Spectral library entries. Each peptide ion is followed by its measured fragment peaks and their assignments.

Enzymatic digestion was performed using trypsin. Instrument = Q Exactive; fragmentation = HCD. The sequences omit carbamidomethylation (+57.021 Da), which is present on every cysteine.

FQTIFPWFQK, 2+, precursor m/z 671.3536
96.7756 = 15
101.0714 = 9 "immonium Q"
102.0555 = 9
110.0716 = 2
120.0810 = 100 "immonium F"
129.1024 = 8 "y1-H2O"
130.0863 = 25 "y1-NH3"
136.0757 = 12
143.1180 = 8
147.1127 = 8 "y1"
155.0815 = 7
157.1334 = 4
165.1022 = 29
169.0970 = 3
169.1333 = 13
171.1126 = 8
173.0923 = 3
173.1281 = 4
175.1189 = 15
178.0858 = 6
183.1490 = 6
185.1285 = 3
185.1648 = 5
187.1447 = 3
197.1285 = 12
199.1811 = 6
201.1238 = 5
212.1037 = 3
215.1387 = 17
217.1189 = 5
223.1077 = 14
227.1026 = 21
227.1760 = 3
228.1345 = 3
229.1189 = 4
234.1449 = 4
242.0814 = 5
242.1500 = 9
243.1326 = 7
245.1120 = 9
246.1552 = 5
254.1500 = 8
258.1448 = 4 "y2-NH3"
259.1071 = 10 "b2-NH3"
275.1709 = 5 "y2"
276.1339 = 30 "b2"
284.1393 = 5
284.1965 = 4
291.1701 = 5
299.1713 = 3
300.1557 = 3
339.2392 = 4
340.1869 = 38
358.2019 = 6
359.1691 = 10 "b3-H2O"
367.2340 = 4
372.2249 = 11
377.1807 = 8 "b3"
397.2091 = 7
422.2392 = 10 "y3"
431.2078 = 6 "FPW internal"
472.2572 = 3 "b4-H2O"
567.3101 = 3
571.3331 = 4
586.3236 = 7
608.3176 = 5 "y4"
609.3019 = 4
621.2907 = 3
648.3356 = 3
666.3175 = 15
673.4030 = 3
705.3723 = 31 "y5"
732.3155 = 5
750.3356 = 4
760.3782 = 5
766.4042 = 3
768.3825 = 5
769.3646 = 4
779.3815 = 2
786.3694 = 3
787.3832 = 4
813.3751 = 8
814.3969 = 5
852.4384 = 21 "y6"
862.4279 = 9
870.4102 = 43
873.4641 = 4
896.4606 = 3
965.5211 = 8 "y7"
975.5134 = 9
983.4971 = 21
1009.5086 = 3
1010.5009 = 7
1011.5125 = 7
1048.4878 = 5
1066.5704 = 21 "y8"
1096.5814 = 4
1098.5872 = 5
1115.5892 = 4
1184.6011 = 3
Match confidence: 0.99

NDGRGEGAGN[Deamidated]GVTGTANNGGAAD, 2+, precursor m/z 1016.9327
186.0877 = 13 "AN internal"
205.0817 = 18 "y2"
229.0931 = 11 "NN internal"
229.1288 = 8
257.1243 = 27 "GGAA internal"
261.1445 = 8
288.2027 = 18
300.1302 = 16 "ANN internal"
326.1463 = 7
329.1833 = 11
340.0830 = 10
354.1419 = 9
371.1700 = 7
372.1522 = 10 "y5-H2O"
380.1202 = 9
385.1855 = 5
390.1589 = 18 "y5"
397.1481 = 8
414.1728 = 8
443.1972 = 16 "b4"
451.1575 = 13
468.1850 = 9
469.1770 = 8
500.2247 = 5 "b5"
504.2037 = 18 "y6"
505.1888 = 13
573.3398 = 8
618.2474 = 23 "y7"
619.2332 = 21
626.2544 = 9
629.2630 = 36 "b6"
643.2830 = 5
686.2871 = 16 "b7"
689.2823 = 20 "y8"
719.3461 = 9
727.3056 = 11
729.3234 = 8 "a8"
756.3282 = 9 "b17-H2O(2+)"
757.3210 = 59 "b8"
798.3431 = 9
803.3909 = 24
813.3447 = 9 "b18-H2O(2+)"
814.3424 = 54 "b9"
822.3510 = 15 "b18(2+)"
830.3405 = 9 "y10-NH3"
842.3618 = 11 "b19-NH3(2+)"
847.3492 = 23 "y10"
848.3423 = 14
850.8657 = 15 "b19(2+)"
853.3450 = 8
861.8602 = 12
870.3699 = 16 "b20-H2O(2+)"
870.8624 = 29 "b20-NH3(2+)"
879.3722 = 22 "b20(2+)"
883.3770 = 8
897.3765 = 14
902.3919 = 8 "y21(2+)"
905.8884 = 20 "b21-H2O(2+)"
906.3846 = 36 "b21-NH3(2+)"
913.3733 = 8
914.8893 = 22 "b21(2+)"
928.3925 = 11
929.3685 = 70 "b10"
932.8954 = 13
936.4496 = 9
941.4041 = 8 "b22-H2O(2+)"
941.9036 = 16 "b22-NH3(2+)"
948.4023 = 36 "y11"
949.3928 = 19
950.4108 = 13 "b22(2+)"
971.4436 = 8
986.4006 = 10 "b11"
998.5198 = 30
1007.9382 = 15 "precursor-H2O(2+)"
1008.4248 = 18 "precursor-NH3(2+)"
1057.4617 = 16 "a12"
1067.4576 = 8 "b12-H2O"
1084.4801 = 28
1085.4637 = 100 "b12"
1104.4928 = 9 "y13"
1168.4950 = 23 "b13-H2O"
1185.5260 = 19
1186.5128 = 57 "b13"
1219.5140 = 8 "y14"
1242.5431 = 8
1243.5289 = 22 "b14"
1276.5385 = 17 "y15"
1326.5748 = 9 "b15-H2O"
1343.5792 = 17
1344.5820 = 42 "b15"
1387.6105 = 8 "a16"
1397.6176 = 8 "b16-H2O"
1404.6063 = 8 "y17"
1414.6208 = 24
1415.6135 = 52 "b16"
1470.6204 = 12
1528.6752 = 18
1529.6624 = 41 "b17"
1643.7046 = 26 "b18"
1700.7350 = 8 "b19"
Match confidence: 0.99

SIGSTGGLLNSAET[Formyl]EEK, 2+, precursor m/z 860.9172
120.0807 = 5
127.0868 = 23
129.1022 = 9 "y1-H2O"
130.0860 = 4 "y1-NH3"
136.0758 = 7
145.0606 = 6 "GS internal"
147.1126 = 8 "y1"
173.1284 = 100 "a2"
175.1195 = 9
201.1233 = 62 "b2"
213.0871 = 5
215.1389 = 7
216.0979 = 4 "TGG internal"
228.0981 = 15
228.1334 = 7 "LN internal"
229.1180 = 9
240.1342 = 5 "b3-H2O"
243.1338 = 5
258.1446 = 33 "b3"
274.1546 = 14
276.1550 = 8 "y2"
285.1189 = 6
297.1190 = 5
300.1555 = 4
301.1863 = 4
302.1493 = 5
315.1300 = 4
315.1689 = 4
317.1817 = 4 "a4"
327.1662 = 9 "b4-H2O"
329.1812 = 6 "TGGL internal"
345.1772 = 10 "b4"
371.1921 = 4
398.2008 = 6
400.2195 = 4
405.1977 = 6 "y3"
410.2014 = 12
416.2136 = 4
428.2130 = 13 "b5-H2O"
437.2163 = 7
446.2285 = 5 "b5"
455.2239 = 10
467.2287 = 6
473.2372 = 6
485.2370 = 6 "b6-H2O"
506.2349 = 4
516.2287 = 19 "y4-H2O"
524.2422 = 7
525.2312 = 6
534.2389 = 9 "y4"
542.2554 = 12 "b7-H2O"
550.2978 = 4
560.2680 = 5 "b7"
568.3105 = 6
586.3224 = 6
593.2784 = 7
637.3301 = 9
638.3165 = 5
645.3581 = 6 "a8"
648.3286 = 5
655.3416 = 13 "b8-H2O"
663.2810 = 18 "y5"
672.3099 = 4
673.3450 = 7 "b8"
679.8237 = 7 "y13-H2O(2+)"
688.8296 = 5 "y13(2+)"
710.3091 = 5
734.3196 = 23 "y6"
742.8464 = 7
751.8504 = 10 "y15-H2O(2+)"
760.8563 = 12 "y15(2+)"
768.4212 = 5 "b9-H2O"
786.4325 = 4 "b9"
795.4004 = 5
799.3756 = 5
807.8758 = 18
821.3510 = 40 "y7"
829.8933 = 6
834.3911 = 4
842.9051 = 6
851.9106 = 7 "precursor-H2O(2+)"
918.3616 = 7 "y8-NH3"
935.3936 = 87 "y8"
1009.4842 = 5
1031.4609 = 7 "y9-NH3"
1043.4684 = 7
1048.4783 = 90 "y9"
1121.5532 = 10
1161.5636 = 23 "y10"
1185.5482 = 16
1207.5347 = 4
1218.5851 = 34 "y11"
1275.6072 = 65 "y12"
1292.6562 = 5
1328.6479 = 30
1376.6550 = 37 "y13"
1418.6172 = 6
1419.6089 = 19
1463.6803 = 10 "y14"
1520.7086 = 45 "y15"
Match confidence: 0.90